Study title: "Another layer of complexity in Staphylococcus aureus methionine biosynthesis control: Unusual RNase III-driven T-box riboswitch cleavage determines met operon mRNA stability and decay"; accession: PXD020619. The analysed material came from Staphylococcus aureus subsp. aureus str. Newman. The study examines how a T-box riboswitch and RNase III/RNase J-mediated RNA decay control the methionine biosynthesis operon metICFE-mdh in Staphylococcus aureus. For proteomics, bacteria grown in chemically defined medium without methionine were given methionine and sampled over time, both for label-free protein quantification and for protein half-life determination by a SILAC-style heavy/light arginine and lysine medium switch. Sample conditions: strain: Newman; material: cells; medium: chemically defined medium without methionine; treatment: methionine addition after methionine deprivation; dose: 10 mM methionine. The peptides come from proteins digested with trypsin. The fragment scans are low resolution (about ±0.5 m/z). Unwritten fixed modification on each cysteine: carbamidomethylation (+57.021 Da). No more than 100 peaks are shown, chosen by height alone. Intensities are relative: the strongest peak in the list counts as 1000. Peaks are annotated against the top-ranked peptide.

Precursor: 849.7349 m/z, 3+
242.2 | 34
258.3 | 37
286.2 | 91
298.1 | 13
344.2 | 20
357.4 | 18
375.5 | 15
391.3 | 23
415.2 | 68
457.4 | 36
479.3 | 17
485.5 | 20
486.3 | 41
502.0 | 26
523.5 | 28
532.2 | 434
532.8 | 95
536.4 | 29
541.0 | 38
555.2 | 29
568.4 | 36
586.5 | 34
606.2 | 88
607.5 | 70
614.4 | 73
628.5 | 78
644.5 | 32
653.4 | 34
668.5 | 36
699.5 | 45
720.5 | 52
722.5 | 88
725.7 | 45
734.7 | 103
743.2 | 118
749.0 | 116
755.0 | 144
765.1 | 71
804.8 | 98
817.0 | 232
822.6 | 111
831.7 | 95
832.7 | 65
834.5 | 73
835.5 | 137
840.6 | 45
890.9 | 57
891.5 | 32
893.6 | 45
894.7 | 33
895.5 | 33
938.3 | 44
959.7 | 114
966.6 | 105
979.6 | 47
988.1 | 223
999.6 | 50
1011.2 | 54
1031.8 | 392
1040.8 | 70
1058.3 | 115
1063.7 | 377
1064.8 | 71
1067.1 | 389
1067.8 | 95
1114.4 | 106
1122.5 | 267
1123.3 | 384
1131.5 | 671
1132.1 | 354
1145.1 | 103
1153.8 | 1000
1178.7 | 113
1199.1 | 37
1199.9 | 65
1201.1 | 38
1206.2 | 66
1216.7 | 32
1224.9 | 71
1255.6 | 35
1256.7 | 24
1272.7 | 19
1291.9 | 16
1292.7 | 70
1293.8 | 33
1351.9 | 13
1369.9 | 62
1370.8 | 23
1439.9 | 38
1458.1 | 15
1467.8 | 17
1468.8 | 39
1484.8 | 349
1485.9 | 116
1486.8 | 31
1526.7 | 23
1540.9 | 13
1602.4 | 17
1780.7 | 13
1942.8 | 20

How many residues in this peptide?
A total of 22 residues.

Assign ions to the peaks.
242.2 = y2, 357.4 = y3, 722.5 = y6, 835.5 = y7, 966.6 = y8, 1063.7 = y9, 1178.7 = y10, 1292.7 = y11, 1439.9 = y12, 720.5 = y12^2, 834.5 = y14^2, 959.7 = y16^2, 988.1 = y17^2, 1031.8 = y18^2, 1067.1 = y19^2, 1131.5 = y20^2, 755.0 = y20^3, 1224.9 = y21^2, 817.0 = y21^3, 286.2 = b2, 415.2 = b3, 486.3 = b4, 1255.6 = b11, 628.5 = b11^2, 1369.9 = b12, 1484.8 = b13, 743.2 = b13^2, 1153.8 = b20^2, 1058.3 = y19-H2O^2, 749.0 = y20-H2O^3, 258.3 = a2, 1064.8 = y9 iso1, 1256.7 = b11 iso1, 1293.8 = y11 iso1, 1370.8 = b12 iso1, 1485.9 = b13 iso1

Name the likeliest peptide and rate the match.
VWEASGHLNNFNDPMIDNK[+8.0142]DSK[+8.0142] (near certain, 99%)

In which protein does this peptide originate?
Glycine--tRNA ligase (glyQS, A6QHA8), residues 73 to 94.

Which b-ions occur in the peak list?
b2, b3, b4, b11, b12, b13 and b20.

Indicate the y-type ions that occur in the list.
y2, y3, y6, y7, y8, y9, y10, y11, y12, y14, y16, y17, y18, y19, y20 and y21.